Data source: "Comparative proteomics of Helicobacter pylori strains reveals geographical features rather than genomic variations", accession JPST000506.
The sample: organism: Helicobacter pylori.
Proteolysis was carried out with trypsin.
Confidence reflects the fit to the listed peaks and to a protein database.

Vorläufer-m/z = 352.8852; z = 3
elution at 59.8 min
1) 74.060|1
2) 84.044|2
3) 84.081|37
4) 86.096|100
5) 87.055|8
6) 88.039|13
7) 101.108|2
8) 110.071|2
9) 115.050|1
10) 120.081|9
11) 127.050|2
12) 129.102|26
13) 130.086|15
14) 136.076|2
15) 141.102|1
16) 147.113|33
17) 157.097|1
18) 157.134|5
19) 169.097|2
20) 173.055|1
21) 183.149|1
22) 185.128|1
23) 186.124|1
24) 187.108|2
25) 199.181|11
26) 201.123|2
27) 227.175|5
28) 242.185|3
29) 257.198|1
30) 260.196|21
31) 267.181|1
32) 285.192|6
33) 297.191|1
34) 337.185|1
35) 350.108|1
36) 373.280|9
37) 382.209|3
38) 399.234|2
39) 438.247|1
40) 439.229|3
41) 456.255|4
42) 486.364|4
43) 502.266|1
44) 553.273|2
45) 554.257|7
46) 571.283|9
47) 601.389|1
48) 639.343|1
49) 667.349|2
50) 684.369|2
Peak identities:
m/z 74.06: y1(2+)
m/z 84.08: imm(K-NH3)
m/z 86.10: imm(L/I)
m/z 87.06: imm(N)
m/z 88.04: imm(D)
m/z 101.11: a1
m/z 129.10: y1-H2O
m/z 130.09: y1-NH3
m/z 147.11: y1
m/z 157.10: internal-GV
m/z 169.10: b2-NH3
m/z 173.06: internal-GD
m/z 186.12: b2
m/z 199.18: internal-LI-CO
m/z 227.18: internal-LI
m/z 242.19: y2-H2O
m/z 257.20: a3
m/z 260.20: y2
m/z 267.18: b3-H2O
m/z 285.19: b3
m/z 373.28: y3
m/z 382.21: b4-NH3
m/z 399.23: b4
m/z 438.25: b5-H2O
m/z 439.23: b5-NH3
m/z 456.26: b5
m/z 486.36: y4
m/z 553.27: b6-H2O
m/z 554.26: b6-NH3
m/z 571.28: b6
m/z 601.39: y5
m/z 684.37: b7
Likeliest peptide: KGVNGDLIIK - secure
Mods: none
Calculated mass: 1055.6339 Da
Precursor error: -0.1 ppm
Intensity explained: 89%
Backbone bonds with an ion: 8 of 9
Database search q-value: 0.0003
Protein: S-ribosylhomocysteine lyase (luxS, Q0PRV1)
Observed mass: 1055.634 Da
Residues the ladder does not order: K1-G2